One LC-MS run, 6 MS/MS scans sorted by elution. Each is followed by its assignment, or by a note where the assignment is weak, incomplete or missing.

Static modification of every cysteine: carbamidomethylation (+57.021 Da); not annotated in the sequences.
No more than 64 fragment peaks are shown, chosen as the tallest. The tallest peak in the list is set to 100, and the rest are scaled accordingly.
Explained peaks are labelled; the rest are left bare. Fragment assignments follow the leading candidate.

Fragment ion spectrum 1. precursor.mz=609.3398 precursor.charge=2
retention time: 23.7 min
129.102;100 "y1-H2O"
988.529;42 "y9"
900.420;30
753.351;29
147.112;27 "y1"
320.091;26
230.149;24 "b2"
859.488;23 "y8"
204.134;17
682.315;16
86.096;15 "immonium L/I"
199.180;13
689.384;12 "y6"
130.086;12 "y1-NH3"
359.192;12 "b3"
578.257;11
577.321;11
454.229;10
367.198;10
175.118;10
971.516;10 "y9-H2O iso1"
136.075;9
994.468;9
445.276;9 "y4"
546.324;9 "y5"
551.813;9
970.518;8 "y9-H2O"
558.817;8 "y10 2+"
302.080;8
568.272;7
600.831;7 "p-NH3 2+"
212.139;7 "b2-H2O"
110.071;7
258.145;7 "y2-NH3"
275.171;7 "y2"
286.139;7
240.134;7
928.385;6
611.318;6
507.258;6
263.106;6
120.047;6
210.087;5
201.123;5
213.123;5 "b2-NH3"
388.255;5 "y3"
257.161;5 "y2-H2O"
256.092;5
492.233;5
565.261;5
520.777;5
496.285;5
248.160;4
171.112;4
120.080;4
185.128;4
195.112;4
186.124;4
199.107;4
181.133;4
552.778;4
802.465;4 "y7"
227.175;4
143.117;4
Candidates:
1. TKEGLE(+14.02)TGLQK (confidence 0.90)
Calculated monoisotopic mass: 1216.6663 Da | Precursor mass error: -1.0 ppm | Share of listed intensity explained: 50%

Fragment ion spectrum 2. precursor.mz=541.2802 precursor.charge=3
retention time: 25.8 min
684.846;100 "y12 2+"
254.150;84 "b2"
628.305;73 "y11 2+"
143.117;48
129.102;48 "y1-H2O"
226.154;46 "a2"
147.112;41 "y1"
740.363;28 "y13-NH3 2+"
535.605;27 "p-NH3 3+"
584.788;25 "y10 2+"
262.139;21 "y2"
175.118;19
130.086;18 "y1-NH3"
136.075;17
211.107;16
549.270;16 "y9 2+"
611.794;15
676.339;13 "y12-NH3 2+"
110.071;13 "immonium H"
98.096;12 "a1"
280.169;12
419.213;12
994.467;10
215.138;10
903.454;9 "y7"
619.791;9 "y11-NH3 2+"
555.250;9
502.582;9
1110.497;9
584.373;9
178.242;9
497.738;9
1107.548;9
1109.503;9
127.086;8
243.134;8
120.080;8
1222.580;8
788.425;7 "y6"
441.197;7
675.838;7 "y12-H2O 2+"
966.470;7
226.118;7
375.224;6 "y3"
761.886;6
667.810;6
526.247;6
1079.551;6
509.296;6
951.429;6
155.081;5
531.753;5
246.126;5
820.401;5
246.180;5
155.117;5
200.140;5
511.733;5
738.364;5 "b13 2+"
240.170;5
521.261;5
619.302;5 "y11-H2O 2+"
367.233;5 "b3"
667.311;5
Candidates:
1. (+26.02)-VQISAGHDREQLDK (confidence 0.80)
2. anything else (confidence 0.20)

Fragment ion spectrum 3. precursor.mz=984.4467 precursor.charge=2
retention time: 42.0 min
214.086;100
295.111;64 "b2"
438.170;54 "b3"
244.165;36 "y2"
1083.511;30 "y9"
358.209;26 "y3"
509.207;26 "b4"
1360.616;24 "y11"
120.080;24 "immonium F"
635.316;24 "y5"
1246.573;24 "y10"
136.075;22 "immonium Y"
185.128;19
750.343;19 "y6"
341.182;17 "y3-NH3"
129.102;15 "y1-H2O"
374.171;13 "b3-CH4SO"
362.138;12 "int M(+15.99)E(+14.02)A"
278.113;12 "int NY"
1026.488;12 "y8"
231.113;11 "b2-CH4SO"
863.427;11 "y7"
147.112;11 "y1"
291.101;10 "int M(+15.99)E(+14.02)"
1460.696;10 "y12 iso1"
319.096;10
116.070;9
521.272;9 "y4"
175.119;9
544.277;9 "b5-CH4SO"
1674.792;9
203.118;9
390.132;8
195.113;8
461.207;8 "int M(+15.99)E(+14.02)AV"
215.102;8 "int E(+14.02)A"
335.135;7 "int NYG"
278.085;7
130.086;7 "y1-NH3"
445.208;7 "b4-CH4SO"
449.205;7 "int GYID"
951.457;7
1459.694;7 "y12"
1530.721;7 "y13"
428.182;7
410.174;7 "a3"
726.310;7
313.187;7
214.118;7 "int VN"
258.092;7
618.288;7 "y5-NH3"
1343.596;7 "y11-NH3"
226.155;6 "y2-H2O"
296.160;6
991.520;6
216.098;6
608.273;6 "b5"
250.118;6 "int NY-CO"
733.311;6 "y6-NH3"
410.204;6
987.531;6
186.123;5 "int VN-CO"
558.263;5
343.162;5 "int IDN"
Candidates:
1. FM(+15.99)E(+14.02)AVNYGYIDNYNPK (confidence 0.90)
Calculated monoisotopic mass: 1966.8771 Da | Precursor mass error: +0.9 ppm | Share of listed intensity explained: 71%

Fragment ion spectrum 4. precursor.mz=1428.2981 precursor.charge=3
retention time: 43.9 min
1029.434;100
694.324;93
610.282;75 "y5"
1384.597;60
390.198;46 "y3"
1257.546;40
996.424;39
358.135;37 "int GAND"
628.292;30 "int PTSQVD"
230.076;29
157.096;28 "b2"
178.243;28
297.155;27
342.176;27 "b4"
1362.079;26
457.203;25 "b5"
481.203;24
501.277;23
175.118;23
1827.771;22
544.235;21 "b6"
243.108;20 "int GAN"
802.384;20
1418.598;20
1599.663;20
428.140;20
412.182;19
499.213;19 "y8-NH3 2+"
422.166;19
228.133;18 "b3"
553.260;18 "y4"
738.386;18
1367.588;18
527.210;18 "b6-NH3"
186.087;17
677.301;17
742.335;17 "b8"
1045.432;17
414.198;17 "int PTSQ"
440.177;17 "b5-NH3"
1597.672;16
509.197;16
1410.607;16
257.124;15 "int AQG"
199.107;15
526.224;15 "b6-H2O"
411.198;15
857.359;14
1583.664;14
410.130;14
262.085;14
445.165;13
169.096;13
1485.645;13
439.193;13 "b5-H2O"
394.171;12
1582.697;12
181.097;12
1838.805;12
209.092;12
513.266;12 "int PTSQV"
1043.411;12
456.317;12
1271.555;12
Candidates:
1. VGANDSPTSQVDNDNKYWIAQGQAMFN(+0.98)LSNMLCGYNEK at M+2 (confidence 0.30)
2. VGANDSPTSQVDNDNKYWIAQGQAMFNLSN(+0.98)MLCGYNEK at M+2 (confidence 0.25)
3. VGANDSPTSQVDNDNKYWIAQGQ(+0.98)AMFNLSNMLCGYNEK at M+2 (confidence 0.05)
4. VGANDSPTSQVDNDNKYWIAQ(+0.98)GQAMFNLSNMLCGYNEK at M+2 (confidence 0.05)
5. anything else (confidence 0.35)

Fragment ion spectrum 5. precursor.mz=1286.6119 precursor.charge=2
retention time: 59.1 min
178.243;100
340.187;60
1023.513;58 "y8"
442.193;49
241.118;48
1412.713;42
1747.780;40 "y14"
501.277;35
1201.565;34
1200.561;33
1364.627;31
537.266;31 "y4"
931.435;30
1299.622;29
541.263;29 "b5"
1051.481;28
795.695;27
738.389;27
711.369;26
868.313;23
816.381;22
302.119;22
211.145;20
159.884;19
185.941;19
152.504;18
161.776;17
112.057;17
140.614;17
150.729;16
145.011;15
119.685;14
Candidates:
1. SNPEIIAVPDDYSFPLFENFEK at M+1 (confidence 0.50)
2. SN(+0.98)PEIIAVPDDYSFPLFENFEK (confidence 0.10)
3. anything else (confidence 0.40)
The 1 Da shift has two readings: isotope or deamidation.

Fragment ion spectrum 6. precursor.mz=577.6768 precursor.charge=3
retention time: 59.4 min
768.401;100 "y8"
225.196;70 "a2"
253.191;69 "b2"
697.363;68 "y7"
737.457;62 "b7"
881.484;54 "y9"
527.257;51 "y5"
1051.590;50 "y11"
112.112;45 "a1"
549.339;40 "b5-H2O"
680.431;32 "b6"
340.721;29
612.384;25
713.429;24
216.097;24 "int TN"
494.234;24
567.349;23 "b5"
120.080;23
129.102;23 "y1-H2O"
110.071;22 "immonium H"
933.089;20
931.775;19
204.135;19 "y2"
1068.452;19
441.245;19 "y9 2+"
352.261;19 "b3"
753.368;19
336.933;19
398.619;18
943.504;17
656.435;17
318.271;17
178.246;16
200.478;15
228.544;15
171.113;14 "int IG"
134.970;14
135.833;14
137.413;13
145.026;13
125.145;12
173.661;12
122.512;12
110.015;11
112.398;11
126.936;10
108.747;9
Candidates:
1. (+26.02)-LLVTNIGILAGIGHEGK (confidence 0.90)
Calculated monoisotopic mass: 1730.0091 Da | Precursor mass error: -0.3 ppm | Share of listed intensity explained: 63%

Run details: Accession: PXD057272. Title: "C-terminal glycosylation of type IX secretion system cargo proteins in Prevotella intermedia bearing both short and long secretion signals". Source species: Prevotella intermedia ATCC 25611 = DSM 20706. Recorded for this sample: strain: ATCC 25611; medium: brain-heart infusion and tryptic soy broth with hemin, vitamin K and cysteine; time: 24 h growth. Digestion: trypsin. Instrument used: Orbitrap Fusion Lumos.